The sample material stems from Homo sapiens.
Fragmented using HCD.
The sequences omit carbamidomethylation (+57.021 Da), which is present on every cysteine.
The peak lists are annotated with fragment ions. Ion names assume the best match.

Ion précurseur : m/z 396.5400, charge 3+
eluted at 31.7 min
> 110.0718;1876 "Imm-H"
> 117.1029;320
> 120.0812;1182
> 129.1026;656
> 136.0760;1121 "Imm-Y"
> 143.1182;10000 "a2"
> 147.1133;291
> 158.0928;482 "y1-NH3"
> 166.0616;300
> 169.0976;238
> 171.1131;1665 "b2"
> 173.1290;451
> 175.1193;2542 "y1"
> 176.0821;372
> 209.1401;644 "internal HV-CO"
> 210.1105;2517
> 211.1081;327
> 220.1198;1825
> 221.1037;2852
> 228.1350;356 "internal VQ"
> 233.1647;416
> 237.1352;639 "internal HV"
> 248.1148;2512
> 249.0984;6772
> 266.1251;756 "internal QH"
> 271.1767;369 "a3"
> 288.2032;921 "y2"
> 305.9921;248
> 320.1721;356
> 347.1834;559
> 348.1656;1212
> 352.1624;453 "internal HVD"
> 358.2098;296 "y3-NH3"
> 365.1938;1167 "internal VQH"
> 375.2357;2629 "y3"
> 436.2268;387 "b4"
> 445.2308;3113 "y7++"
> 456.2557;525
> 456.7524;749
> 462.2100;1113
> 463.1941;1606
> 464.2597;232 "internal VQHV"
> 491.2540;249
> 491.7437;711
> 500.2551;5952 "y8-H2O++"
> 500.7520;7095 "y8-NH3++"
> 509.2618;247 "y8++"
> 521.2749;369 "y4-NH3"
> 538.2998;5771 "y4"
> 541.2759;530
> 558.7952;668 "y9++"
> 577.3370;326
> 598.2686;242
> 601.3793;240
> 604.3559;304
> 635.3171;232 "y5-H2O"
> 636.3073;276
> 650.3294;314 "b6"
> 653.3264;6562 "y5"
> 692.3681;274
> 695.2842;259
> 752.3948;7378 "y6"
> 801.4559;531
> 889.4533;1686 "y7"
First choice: AVQHVDYSLR
Assignment confidence: probable, 90%
Precursor error: -9.5 ppm; Protein: Exocyst complex component 8 (EXOC8, Q8IYI6); Location: 654-663; Organism: Homo sapiens; Stretches of unproven order: none